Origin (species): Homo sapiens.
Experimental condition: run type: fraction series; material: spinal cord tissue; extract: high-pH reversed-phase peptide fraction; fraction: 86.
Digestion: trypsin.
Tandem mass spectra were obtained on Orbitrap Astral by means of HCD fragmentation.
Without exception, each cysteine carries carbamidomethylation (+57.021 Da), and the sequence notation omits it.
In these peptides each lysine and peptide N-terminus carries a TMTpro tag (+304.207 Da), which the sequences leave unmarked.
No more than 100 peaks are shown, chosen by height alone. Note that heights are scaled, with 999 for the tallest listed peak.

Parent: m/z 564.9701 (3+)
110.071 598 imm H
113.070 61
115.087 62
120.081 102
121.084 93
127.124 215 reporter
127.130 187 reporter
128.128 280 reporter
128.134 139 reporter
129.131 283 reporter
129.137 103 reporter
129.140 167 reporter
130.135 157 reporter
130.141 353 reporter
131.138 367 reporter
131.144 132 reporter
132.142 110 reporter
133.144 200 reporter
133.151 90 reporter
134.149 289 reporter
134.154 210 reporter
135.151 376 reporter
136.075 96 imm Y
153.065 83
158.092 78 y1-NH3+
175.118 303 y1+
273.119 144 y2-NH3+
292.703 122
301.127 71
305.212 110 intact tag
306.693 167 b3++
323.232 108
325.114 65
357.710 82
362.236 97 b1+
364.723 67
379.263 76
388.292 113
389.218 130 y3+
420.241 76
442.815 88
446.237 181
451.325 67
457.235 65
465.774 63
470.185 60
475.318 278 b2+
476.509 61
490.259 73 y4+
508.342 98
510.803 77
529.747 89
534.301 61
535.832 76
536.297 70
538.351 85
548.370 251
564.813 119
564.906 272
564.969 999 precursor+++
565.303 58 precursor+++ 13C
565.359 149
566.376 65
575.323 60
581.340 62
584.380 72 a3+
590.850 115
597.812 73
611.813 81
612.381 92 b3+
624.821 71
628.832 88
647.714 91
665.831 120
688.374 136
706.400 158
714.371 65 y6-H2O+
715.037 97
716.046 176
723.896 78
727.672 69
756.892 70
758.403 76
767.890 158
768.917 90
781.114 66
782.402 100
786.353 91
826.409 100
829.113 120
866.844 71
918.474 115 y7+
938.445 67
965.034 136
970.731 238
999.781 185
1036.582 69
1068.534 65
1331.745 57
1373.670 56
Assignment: GIHYWELTVDR - 0.98
Molecular formula: C72[13C]7H118N18[15N]2O21
Bonds covered: 7 of 10
Observed mass: 1691.888 Da